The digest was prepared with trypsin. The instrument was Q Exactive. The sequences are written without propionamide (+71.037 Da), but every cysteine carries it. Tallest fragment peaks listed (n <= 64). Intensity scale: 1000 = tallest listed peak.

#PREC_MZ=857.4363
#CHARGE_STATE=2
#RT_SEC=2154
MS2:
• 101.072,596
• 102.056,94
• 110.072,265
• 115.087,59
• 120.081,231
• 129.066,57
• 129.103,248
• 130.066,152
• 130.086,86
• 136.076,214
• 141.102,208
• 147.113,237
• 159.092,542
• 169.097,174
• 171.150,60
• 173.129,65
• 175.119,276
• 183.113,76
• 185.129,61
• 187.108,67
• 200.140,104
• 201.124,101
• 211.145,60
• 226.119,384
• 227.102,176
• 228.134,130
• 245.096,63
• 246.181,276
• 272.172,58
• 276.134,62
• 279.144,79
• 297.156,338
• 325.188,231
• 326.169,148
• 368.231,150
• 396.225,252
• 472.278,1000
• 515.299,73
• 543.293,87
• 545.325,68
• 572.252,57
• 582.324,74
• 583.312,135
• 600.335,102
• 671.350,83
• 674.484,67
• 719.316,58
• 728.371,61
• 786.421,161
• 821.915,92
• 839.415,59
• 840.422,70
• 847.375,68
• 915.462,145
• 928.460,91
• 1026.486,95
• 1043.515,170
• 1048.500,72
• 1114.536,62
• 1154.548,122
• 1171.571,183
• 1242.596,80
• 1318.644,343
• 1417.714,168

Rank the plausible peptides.
APQVFQQEWQPEVK
ID confidence: 0.99
Alternatives: none in contention

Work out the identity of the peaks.
472.278 (y4), 101.072 (immonium Q), 159.092 (immonium W), 226.119 (int PQ), 1318.644 (y10), 297.156 (b3), 246.181 (y2), 396.225 (b4), 129.103 (y1-18), 147.113 (y1), 120.081 (immonium F), 325.188 (int PQV), 141.102 (a2), 1171.571 (y9), 227.102 (int PE), 169.097 (b2), 1043.515 (y8), 1417.714 (y11), 786.421 (y6), 368.231 (a4), 326.169 (int PEV), 915.462 (y7), 583.312 (y5-17), 228.134 (int QV), 1154.548 (y9-17), 200.140 (int QV-28), 600.335 (y5), 1026.486 (y8-17), 102.056 (immonium E), 821.915 (y13(2+)), 928.460 (b8), 543.293 (b5), 130.086 (y1-17), 671.350 (b6), 1242.596 (b10), 279.144 (b3-18), 582.324 (y5-18), 515.299 (a5), 1114.536 (b9), 276.134 (int FQ), 728.371 (int PQVFQQ), 572.252 (int QQEW)

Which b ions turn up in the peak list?
b2, b3, b4, b5, b6, b8, b9 and b10.